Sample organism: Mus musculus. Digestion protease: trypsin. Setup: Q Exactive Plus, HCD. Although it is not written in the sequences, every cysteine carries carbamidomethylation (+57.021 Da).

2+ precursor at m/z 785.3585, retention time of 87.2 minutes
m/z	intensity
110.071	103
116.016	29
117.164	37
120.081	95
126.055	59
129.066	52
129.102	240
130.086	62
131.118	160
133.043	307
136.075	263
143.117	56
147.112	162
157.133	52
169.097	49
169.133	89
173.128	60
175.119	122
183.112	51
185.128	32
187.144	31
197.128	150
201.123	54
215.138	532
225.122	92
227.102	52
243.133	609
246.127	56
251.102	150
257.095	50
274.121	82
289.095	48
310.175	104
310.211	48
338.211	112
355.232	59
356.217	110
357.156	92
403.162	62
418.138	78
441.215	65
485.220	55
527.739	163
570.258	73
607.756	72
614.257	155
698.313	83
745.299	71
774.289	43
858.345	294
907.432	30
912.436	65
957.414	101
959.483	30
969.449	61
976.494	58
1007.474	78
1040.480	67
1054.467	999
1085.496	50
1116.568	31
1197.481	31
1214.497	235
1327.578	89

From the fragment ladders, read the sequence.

With m/z 785.3585 and charge 2+, the precursor has a neutral mass of 1568.702 Da.

y ladder as read from the C-terminus, with water plus a proton (19.018) as the base:
y1 147.112: +128.094 = K
y2 310.175: +163.063 = Y
y3 441.215: +131.040 = M
y4 570.258: +129.043 = E
y5 698.313: +128.055 = Q
y6 858.345: +160.032 = C(+57.02)
y7 957.414: +99.069 = V
y8 1054.467: +97.053 = P
y9 1214.497: +160.030 = C(+57.02)
y10 1327.578: +113.081 = L/I
Mass difference, last y ion to MH+: 242.13 = a mass that would fit E + L/I, or K + N

b ladder, read from the N-terminal end, beginning with a proton (1.007):
b2 243.133: +242.126 = a mass that would fit E + L/I, or K + N
b3 356.217: +113.084 = L/I

Result: <242.126>LCPVCQEMYK, incomplete where a mass is shown. L = Leu or Ile.

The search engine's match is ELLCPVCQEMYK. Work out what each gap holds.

242.126 Da is EL, whose residues add up to 242.127.
The whole peptide comes to 1568.704 Da, against 1568.702 measured.

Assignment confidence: confident, 99%
Identified fragments:
y1-H2O 129.102
y1-NH3 130.086
imm. C(cam) 133.043
imm. Y 136.075
y1 147.112
int. PV-CO 169.133
int. PV 197.128
a2 215.138
b2-H2O 225.122
b2 243.133
int. LC-CO 246.127
int. LC 274.121
int. CQ 289.095
y2 310.175
b3 356.217
int. CPV 357.156
int. CQE 418.138
y3 441.215
int. PVCQ 485.220
y8^2 527.739
y4 570.258
y9^2 607.756
int. PVCQE 614.257
y5 698.313
int. PVCQEM 745.299
y6 858.345
y7 957.414
y8 1054.467
y9 1214.497
y10 1327.578